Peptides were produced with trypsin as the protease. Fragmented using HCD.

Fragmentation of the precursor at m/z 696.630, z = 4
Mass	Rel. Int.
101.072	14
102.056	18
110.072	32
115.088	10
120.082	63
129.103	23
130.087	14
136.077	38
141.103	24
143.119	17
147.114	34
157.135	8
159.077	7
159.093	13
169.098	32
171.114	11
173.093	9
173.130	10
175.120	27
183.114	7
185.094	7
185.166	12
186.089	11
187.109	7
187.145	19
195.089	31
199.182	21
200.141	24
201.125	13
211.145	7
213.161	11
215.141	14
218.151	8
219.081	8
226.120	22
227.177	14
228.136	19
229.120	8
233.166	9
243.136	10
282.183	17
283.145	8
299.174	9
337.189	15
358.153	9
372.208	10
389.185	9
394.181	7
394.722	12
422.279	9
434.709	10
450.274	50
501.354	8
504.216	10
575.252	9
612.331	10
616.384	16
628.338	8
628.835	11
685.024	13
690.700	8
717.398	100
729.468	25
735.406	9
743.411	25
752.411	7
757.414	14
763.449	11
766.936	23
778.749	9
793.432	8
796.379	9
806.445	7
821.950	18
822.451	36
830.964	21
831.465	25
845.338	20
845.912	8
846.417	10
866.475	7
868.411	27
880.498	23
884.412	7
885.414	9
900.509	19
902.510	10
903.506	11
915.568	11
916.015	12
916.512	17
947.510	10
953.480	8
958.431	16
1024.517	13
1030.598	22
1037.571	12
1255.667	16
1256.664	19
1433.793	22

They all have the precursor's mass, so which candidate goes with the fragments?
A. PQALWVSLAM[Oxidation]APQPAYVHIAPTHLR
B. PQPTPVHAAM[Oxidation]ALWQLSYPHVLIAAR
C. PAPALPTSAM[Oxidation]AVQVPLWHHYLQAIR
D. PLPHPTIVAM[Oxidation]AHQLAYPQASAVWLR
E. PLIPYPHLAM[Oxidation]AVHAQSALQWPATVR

PAPALPTSAM[Oxidation]AVQVPLWHHYLQAIR, option C. b and y ions with a match: 2 for A, 2 for B, 19 for C, 3 for D and 5 for E.

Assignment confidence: 99%
Fragment assignments: 101.072 -> Imm-Q, 110.072 -> Imm-H, 136.077 -> Imm-Y, 141.103 -> a2, 159.093 -> Imm-W, 169.098 -> b2, 175.120 -> y1, 282.183 -> internal PAL, 299.174 -> internal AVQ, 337.189 -> b4, 389.185 -> internal AM[Oxidation]AV, 422.279 -> a5, 450.274 -> b5, 504.216 -> internal PTSAM[Oxidation], 575.252 -> internal PTSAM[Oxidation]A, 612.331 -> y9(2+), 717.398 -> y11(2+), 735.406 -> b8, 763.449 -> y6, 766.936 -> y12(2+), 778.749 -> y20(3+), 806.445 -> b9, 822.451 -> y13-NH3(2+), 830.964 -> y13(2+), 831.465 -> y13(2+) iso1, 880.498 -> y14(2+), 900.509 -> y7, 916.015 -> y15(2+), 916.512 -> y15(2+) iso1, 953.480 -> b10, 1024.517 -> b11, 1037.571 -> y8, 1433.793 -> y11